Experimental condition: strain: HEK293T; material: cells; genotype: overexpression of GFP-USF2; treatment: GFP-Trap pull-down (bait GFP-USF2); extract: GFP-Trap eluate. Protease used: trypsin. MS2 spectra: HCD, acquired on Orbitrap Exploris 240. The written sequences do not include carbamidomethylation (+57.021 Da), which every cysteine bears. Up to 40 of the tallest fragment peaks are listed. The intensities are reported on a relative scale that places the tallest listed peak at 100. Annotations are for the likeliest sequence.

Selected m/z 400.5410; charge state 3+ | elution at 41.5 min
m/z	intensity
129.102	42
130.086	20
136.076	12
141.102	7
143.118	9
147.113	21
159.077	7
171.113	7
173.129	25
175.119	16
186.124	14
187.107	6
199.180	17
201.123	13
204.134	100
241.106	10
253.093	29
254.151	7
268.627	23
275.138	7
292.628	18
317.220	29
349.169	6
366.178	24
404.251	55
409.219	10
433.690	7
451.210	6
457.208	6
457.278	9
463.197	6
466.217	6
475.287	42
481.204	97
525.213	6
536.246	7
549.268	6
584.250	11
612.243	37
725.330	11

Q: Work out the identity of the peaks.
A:
mz,ion
147.11,y1 +K
204.13,y2 +G
317.22,y3 +L
404.25,y4 +S
475.29,y5 +A
366.18,b3 +DLH
481.20,b4 +D
241.11,b4++
612.24,b5 +M
725.33,b6 +L
129.10,y1-H2O
130.09,y1-NH3
186.12,y2-H2O
187.11,y2-NH3
457.28,y5-H2O
463.20,b4-H2O
201.12,a2
584.25,a5
143.12,int. LG-CO
159.08,int. AS
171.11,int. LG
253.09,int. HD

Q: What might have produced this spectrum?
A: DLHDMLASLGK (0.99)

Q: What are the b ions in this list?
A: b3, b4, b5 and b6.